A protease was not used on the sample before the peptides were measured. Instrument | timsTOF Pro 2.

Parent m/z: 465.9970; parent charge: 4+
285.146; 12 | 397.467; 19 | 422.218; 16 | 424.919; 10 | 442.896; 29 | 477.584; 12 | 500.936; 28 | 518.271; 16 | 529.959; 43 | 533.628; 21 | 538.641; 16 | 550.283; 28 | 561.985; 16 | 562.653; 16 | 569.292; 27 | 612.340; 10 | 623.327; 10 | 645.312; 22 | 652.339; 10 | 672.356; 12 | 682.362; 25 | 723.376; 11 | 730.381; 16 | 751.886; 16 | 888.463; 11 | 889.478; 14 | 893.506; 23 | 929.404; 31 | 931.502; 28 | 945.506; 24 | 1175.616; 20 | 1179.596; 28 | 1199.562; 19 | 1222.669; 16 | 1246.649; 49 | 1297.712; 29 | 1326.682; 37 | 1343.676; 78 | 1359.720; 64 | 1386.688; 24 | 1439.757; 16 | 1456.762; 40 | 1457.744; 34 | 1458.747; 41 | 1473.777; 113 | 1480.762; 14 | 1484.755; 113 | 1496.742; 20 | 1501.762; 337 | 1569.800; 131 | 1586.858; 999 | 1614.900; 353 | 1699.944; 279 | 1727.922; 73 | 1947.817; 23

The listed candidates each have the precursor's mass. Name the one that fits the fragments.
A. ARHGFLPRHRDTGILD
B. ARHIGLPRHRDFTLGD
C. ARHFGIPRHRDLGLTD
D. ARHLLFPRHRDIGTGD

Result: A, ARHGFLPRHRDTGILD.

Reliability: 99%
Fragment ions:
* 285.146 = b(5)^2+
* 422.218 = b(4)
* 518.271 = y(5)
* 569.292 = b(5)
* 672.356 = b(11)^2+
* 682.362 = b(6)
* 1179.596 = y(10)
* 1326.682 = b(11)-17
* 1343.676 = b(11)
* 1439.757 = y(12)
* 1473.777 = a(13)
* 1484.755 = b(13)-17
* 1496.742 = y(13)
* 1501.762 = b(13)
* 1699.944 = a(15)
* 1727.922 = b(15)